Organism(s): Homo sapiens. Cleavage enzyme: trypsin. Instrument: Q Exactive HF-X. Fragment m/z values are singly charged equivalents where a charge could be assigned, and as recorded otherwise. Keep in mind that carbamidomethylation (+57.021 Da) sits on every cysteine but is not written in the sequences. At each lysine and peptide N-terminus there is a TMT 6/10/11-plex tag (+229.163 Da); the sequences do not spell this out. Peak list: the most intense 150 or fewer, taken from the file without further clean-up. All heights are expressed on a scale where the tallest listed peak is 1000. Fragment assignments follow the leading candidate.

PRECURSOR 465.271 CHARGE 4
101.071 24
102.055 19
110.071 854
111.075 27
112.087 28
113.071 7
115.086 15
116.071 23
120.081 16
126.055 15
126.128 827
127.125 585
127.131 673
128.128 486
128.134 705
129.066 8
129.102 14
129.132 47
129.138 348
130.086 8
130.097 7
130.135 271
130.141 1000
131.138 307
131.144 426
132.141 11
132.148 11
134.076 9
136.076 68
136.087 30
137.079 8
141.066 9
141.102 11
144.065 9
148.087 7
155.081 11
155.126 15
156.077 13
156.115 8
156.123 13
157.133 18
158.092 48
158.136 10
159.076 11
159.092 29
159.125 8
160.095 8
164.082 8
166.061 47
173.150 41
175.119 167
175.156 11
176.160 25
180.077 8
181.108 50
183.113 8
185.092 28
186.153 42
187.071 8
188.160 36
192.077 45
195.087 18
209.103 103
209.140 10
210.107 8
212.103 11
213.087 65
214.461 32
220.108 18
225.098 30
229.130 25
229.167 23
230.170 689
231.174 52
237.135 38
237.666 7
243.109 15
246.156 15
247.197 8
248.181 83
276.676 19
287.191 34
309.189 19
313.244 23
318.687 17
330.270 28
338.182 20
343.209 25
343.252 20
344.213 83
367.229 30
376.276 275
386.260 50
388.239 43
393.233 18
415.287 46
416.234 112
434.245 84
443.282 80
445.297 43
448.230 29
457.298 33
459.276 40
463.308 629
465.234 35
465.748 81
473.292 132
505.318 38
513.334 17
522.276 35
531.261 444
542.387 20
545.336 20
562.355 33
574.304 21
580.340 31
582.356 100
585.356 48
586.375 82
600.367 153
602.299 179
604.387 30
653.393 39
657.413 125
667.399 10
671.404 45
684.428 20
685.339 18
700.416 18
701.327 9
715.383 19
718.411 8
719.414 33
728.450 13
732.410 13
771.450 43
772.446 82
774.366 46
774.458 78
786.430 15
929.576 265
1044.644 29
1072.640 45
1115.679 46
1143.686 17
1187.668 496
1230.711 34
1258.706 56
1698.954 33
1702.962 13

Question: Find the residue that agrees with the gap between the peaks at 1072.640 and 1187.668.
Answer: The two peaks differ by 115.028; this matches aspartate (D), residue mass 115.027.

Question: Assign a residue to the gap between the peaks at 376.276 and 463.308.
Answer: That is a gap of 87.032, so it matches serine (S) (residue mass 87.032).

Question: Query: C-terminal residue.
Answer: Lysine, written K.

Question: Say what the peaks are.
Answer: y1 376.276; y2 463.308; y3 600.367; y4 671.404; y5 786.430; y6 1143.686; b1 287.191; b2 416.234; b3 531.261; b4 602.299; b5 715.383; b6 1072.640; b7 1187.668; b8 1258.706; y2-H2O 445.297; y3-H2O 582.356; y4-H2O 653.393; a2 388.239; a4 574.304; a6 1044.644; a8 1230.711; int(N[Deamidated]A-CO) 159.076; int(AH-CO) 181.108; int(N[Deamidated]A) 187.071; int(AH) 209.103; int(HS) 225.098; int(KD) 473.292; int(ALK) 542.387; int(LKD) 586.375; int(N[Deamidated]ALK) 657.413; immonium E 102.055; immonium H 110.071; cleaved tag 230.170; reporter ion 126.128; reporter ion 127.125; reporter ion 127.131; reporter ion 128.128; reporter ion 128.134; reporter ion 129.132; reporter ion 129.138; reporter ion 130.135; reporter ion 130.141; reporter ion 131.138; reporter ion 131.144; immonium H isotope 111.075; reporter ion isotope 132.141; reporter ion isotope 132.148; int(AH) isotope 210.107; cleaved tag isotope 231.174

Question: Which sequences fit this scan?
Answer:
  GEN[Deamidated]ALKDAHSK | 99%

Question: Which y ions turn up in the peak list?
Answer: y1, y2, y3, y4, y5 and y6.

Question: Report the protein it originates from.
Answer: Keratin, type II cytoskeletal 4 (KRT4, P19013), residues 390 to 400.

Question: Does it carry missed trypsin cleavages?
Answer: 1, on the C-terminal side of K6.

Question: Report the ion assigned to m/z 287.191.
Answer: The peak at m/z 287.191 is b1: the first residue (G), charge 1+.